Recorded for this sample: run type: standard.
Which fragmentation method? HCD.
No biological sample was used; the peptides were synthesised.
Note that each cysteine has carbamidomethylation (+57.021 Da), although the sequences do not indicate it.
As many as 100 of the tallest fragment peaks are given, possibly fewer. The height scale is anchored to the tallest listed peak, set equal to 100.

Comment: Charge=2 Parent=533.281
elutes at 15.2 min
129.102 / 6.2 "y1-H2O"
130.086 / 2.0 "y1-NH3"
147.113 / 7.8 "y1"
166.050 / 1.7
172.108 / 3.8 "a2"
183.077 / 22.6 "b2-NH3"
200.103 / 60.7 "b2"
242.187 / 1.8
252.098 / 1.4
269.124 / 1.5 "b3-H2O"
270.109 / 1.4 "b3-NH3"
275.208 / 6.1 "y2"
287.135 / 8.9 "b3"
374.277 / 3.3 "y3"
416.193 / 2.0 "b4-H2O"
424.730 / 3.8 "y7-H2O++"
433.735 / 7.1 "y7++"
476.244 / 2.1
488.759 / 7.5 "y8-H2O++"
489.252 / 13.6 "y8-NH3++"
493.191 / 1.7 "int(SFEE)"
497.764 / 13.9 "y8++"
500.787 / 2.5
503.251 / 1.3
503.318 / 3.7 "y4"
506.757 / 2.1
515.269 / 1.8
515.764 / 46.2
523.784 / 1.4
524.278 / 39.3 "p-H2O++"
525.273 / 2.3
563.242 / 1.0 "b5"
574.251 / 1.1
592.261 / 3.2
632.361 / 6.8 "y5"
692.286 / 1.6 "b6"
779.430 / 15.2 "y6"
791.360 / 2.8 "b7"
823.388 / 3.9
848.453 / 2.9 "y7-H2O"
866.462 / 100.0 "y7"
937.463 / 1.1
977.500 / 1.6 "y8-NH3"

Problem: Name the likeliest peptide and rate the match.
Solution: AQSFEEVKK, probability 99%

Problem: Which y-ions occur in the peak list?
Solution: y1, y2, y3, y4, y5, y6, y7 and y8.

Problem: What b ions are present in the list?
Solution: b2, b3, b5, b6 and b7.